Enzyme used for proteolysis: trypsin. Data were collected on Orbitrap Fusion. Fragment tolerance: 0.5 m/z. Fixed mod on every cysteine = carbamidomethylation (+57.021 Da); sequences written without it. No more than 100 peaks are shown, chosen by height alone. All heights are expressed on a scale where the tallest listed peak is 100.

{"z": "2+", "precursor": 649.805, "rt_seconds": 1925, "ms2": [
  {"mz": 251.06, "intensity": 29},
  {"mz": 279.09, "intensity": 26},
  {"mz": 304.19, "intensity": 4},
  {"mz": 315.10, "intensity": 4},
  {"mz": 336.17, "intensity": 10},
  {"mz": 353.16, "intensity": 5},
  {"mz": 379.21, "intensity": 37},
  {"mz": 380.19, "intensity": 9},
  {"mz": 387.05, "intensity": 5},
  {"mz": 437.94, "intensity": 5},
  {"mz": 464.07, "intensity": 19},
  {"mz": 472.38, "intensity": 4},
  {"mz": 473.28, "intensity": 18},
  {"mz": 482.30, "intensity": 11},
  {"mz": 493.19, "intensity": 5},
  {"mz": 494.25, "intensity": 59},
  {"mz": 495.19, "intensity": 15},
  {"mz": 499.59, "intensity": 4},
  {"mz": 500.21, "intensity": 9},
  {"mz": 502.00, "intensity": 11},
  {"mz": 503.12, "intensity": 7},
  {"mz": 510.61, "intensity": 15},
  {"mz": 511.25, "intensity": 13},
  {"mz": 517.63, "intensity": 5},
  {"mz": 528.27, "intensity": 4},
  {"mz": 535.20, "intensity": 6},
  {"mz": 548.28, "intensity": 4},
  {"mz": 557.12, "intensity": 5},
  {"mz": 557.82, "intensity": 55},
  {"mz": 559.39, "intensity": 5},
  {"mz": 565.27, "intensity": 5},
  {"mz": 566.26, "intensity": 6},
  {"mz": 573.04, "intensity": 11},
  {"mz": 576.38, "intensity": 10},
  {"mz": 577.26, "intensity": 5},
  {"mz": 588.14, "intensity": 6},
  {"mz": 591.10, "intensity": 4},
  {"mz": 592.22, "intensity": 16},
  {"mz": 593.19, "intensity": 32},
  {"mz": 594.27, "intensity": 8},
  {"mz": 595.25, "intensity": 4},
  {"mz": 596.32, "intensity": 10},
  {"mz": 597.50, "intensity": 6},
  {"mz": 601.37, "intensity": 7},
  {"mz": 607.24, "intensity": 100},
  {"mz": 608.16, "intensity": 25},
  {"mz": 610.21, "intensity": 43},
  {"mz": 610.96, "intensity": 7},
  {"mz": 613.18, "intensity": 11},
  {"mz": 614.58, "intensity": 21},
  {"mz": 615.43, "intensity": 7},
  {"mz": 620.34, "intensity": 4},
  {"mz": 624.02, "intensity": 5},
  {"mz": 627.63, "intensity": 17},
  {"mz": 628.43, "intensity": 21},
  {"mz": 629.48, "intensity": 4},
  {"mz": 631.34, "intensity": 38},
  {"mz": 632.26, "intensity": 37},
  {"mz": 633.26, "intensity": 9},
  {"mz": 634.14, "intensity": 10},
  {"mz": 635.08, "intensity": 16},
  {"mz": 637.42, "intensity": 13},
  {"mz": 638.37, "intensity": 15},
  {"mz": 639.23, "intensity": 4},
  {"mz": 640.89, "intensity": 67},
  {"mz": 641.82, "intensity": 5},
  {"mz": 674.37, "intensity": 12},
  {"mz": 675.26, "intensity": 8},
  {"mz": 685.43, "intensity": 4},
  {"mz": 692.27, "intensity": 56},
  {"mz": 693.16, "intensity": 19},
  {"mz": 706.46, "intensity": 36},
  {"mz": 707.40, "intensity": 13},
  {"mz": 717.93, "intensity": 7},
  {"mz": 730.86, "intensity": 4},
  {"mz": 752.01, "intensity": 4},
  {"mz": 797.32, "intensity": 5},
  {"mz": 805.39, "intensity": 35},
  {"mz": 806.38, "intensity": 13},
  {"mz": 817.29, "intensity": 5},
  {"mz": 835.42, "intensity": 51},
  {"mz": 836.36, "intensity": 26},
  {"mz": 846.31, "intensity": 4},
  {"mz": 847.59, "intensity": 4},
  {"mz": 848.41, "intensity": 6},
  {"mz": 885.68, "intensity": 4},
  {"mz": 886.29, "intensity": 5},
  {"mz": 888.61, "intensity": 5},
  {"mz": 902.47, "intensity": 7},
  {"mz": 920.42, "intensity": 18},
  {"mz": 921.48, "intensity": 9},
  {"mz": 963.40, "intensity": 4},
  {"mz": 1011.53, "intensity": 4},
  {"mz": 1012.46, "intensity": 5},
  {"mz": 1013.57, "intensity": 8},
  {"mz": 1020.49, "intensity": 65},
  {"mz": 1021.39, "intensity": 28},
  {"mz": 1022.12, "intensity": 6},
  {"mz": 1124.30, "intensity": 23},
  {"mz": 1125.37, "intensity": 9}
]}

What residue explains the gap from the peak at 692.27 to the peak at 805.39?
The gap comes to 113.12. The residue that fits is leucine or isoleucine (L/I), residue mass 113.08.

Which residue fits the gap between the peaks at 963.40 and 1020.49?
That is a gap of 57.09, so it matches glycine (G) (residue mass 57.02).

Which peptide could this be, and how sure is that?
DYGQEVLDGFR - 0.99

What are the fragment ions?
607.24 y(5), 640.89 precursor-H2O 2+, 1020.49 y(9), 494.25 y(4), 692.27 b(6), 835.42 y(7), 379.21 y(3), 706.46 y(6), 805.39 b(7), 593.19 b(5), 251.06 a(2), 1021.39 y(9) 13C, 279.09 b(2), 836.36 y(7) 13C, 608.16 y(5) 13C, 693.16 b(6) 13C, 464.07 b(4), 920.42 b(8), 592.22 y(10) 2+, 495.19 y(4) 13C, 806.38 b(7) 13C, 707.40 y(6) 13C, 482.30 y(8) 2+, 336.17 b(3), 380.19 y(3) 13C, 921.48 b(8) 13C, 594.27 b(5) 13C, 902.47 b(8)-H2O, 963.40 y(8)